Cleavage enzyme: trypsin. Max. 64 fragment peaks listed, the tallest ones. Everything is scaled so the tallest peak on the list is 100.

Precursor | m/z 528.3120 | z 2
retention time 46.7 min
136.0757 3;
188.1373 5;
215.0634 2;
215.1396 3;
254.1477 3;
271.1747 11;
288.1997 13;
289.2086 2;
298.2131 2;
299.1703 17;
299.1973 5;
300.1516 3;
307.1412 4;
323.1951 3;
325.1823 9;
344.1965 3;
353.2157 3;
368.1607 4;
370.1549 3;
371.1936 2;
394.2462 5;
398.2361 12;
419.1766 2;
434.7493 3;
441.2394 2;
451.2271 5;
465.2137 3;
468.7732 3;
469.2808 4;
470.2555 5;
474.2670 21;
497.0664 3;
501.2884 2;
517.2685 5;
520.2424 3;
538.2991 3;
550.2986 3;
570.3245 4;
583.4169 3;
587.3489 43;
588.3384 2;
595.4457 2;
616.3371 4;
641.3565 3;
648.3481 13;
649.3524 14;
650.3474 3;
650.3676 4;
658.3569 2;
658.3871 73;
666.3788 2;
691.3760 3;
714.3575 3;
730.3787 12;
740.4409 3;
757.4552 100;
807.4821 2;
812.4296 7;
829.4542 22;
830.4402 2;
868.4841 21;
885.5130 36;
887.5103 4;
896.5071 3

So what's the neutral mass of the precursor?
That works out to 1054.609 Da: (m/z − 1.00728) × 2.

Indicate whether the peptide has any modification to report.
Yes, the following: carbamidomethylation on the N-terminus.

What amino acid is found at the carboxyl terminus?
Arginine, i.e. R.

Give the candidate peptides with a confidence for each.
[Carbamidomethyl]-LQVALGELR
Reliability: 90%

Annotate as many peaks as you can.
271.1747 (a(2)+) | 288.1997 (y(2)+) | 299.1703 (b(2)+) | 371.1936 (internal-ALGE) | 398.2361 (b(3)+) | 434.7493 (y(8)-NH3++) | 469.2808 (b(4)+) | 474.2670 (y(4)+) | 570.3245 (y(5)-NH3+) | 587.3489 (y(5)+) | 641.3565 (y(6)-NH3+) | 658.3871 (y(6)+) | 757.4552 (y(7)+) | 868.4841 (y(8)-NH3+) | 885.5130 (y(8)+)